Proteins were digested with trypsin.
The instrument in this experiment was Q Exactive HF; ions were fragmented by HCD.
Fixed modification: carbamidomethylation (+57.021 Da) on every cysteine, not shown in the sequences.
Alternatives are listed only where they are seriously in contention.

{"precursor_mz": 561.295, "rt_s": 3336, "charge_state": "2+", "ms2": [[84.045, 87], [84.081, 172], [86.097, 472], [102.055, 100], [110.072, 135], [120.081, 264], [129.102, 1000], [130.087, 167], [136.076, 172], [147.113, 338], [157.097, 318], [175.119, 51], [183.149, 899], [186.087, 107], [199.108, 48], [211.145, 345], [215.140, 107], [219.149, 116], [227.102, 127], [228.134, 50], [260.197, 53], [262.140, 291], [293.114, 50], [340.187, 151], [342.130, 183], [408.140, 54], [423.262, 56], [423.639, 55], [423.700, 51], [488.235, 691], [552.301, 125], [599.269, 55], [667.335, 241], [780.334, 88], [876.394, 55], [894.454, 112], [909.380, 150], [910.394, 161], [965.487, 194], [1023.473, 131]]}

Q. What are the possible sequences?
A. GVANIDEYLK
P(correct): 0.99

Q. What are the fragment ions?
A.
a2 129.102
imm. L/I 86.097
y1 147.113
b2 157.097
y5 667.335
y8 965.487
imm. Y 136.076
imm. K-17 84.081
y1-17 130.087
y4 552.301
y7 894.454
internal-AN 186.087
imm. E 102.055
imm. E-18 84.045
y3 423.262
internal-DEY 408.140
y2 260.197
b3 228.134
internal-EY 293.114

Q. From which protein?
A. Large ribosomal subunit protein bL19m (mRpL19, Q9VHN6), residues 231 to 240.

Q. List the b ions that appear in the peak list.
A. b2 and b3.

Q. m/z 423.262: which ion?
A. Identity of m/z 423.262: y3 - the last 3 residues (YLK), charge 1+.